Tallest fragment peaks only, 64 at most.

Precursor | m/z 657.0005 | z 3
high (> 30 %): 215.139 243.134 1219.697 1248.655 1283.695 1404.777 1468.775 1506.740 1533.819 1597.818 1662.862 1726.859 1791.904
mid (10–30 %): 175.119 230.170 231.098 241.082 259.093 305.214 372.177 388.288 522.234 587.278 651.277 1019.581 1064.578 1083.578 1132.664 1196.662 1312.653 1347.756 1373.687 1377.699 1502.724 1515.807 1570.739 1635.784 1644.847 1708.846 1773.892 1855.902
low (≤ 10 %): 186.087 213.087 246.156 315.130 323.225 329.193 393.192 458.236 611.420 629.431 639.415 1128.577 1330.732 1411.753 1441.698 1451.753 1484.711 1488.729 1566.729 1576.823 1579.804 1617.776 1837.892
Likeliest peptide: LEEEGQSLK(+304.21)EEM(+15.99)AR
Match confidence: high, 99%
Not ruled out: none
Elemental formula: C75[13C]7H138N20[15N]2O31S; Calculated monoisotopic mass: 1967.9795 Da; Mass error: +0.1 ppm; Matched intensity: 70%; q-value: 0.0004; Source protein: Glial fibrillary acidic protein (Gfap, P47819); Species: Rattus norvegicus; Neutral mass: 1967.980 Da
Peak assignments: y1 175.12, y2 246.16, y3 393.19, y4 522.23, y5 651.28, y6 1083.58, y7 1196.66, y8 1283.70, y9 1411.75, y10 1468.78, y11 1597.82, y12 1726.86, y13 1855.90, b2 243.13, b3 372.18, y3-CH4SO 329.19, y4-CH4SO 458.24, y5-CH4SO 587.28, y6-CH4SO 1019.58, y7-CH4SO 1132.66, y8-CH4SO 1219.70, y9-CH4SO 1347.76, y10-CH4SO 1404.78, y10-NH3 1451.75, y11-CH4SO 1533.82, y11-H2O 1579.80, y12-CH4SO 1662.86, y12-H2O 1708.85, y13-CH4SO 1791.90, y13-H2O 1837.89, a2 215.14, internal EGQ 315.13, intact tag 305.21

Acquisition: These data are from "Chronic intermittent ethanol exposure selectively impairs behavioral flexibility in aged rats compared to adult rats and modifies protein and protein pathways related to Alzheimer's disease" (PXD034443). This sample is of Rattus norvegicus origin. Recorded for this sample: material: hippocampus; time: young adult (8 weeks old at start); tmt mix: ethanol gavage and water gavage rats; fraction: 4. Enzyme: trypsin. Spectrometer: Q Exactive HF.